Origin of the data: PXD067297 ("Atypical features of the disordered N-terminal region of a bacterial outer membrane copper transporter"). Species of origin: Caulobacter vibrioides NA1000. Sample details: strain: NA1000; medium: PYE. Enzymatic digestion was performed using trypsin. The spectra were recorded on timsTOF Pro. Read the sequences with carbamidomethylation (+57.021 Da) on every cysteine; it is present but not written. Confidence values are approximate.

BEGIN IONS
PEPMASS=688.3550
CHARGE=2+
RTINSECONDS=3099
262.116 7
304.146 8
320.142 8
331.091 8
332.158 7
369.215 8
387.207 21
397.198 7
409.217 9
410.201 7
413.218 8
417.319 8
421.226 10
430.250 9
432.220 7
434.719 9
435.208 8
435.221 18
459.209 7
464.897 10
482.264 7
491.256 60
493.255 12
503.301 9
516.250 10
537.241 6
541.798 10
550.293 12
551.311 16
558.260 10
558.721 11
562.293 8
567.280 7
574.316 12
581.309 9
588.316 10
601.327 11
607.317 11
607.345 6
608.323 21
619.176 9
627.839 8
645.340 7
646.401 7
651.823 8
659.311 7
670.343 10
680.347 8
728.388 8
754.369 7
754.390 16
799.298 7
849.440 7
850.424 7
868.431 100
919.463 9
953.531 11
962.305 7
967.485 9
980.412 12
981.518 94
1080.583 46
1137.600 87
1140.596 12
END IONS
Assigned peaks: 550.29 [b5]; 607.32 [b6]; 754.39 [b7]; 868.43 [b8]; 434.72 [b8^2+]; 981.52 [b9]; 491.26 [b9^2+]; 1080.58 [b10]; 1137.60 [b11]; 850.42 [b8-H2O]; 482.26 [b9-H2O^2+]; 262.12 [internal FN]; 432.22 [internal LGFN]
Likeliest peptide: HLDALGFNLVGYG
Confidence: 0.99
Lower-ranked matches: none
Chemical formula: C64H94N16O18 | Theoretical neutral mass: 1374.6932 Da | Error: +1.6 ppm | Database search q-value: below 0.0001 | Source protein: Aconitate hydratase (acnA, A0A0H3CE29) | Species: Caulobacter vibrioides | Termini: one end was not made by the enzyme | Order taken from the database: H1-L5, Y12-G13